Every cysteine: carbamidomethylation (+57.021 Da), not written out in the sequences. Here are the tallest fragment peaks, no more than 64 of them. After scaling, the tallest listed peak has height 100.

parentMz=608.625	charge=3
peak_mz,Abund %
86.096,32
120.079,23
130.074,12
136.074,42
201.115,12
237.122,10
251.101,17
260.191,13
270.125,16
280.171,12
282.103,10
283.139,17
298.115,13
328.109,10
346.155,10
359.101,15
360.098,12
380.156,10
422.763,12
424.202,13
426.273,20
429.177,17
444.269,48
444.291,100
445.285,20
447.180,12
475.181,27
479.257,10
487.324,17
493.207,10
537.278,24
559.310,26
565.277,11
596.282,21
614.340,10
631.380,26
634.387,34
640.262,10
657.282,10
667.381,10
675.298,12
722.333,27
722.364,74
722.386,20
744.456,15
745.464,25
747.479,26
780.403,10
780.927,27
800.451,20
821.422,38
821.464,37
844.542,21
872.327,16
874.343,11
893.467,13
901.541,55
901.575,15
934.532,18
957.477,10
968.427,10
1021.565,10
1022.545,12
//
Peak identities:
- 559.310: y5
- 722.364: y6
- 934.532: y8
- 1021.565: y9
- 640.262: b5
- 426.273: y4-H2O
- 328.109: b3-H2O
- 475.181: b4-H2O
- 86.096: imm. L/I
- 120.079: imm. F
- 136.074: imm. Y
Top candidate: EDTFFYSLVYDPSLK
Confidence: 0.90
Modifications: none
Chemical formula: C87H122N16O27
Share of listed intensity explained: 23%
Bonds covered: 5 of 14
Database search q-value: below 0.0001
Source protein: Metastasis-associated protein MTA3 (MTA3, Q9BTC8)
Organism: Homo sapiens

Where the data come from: Sample source (organism): Homo sapiens. Recorded for this sample: material: induced pluripotent stem cells; strain: 32R1-P32. Protease used: trypsin. The experiment used TripleTOF 5600 as its mass spectrometer.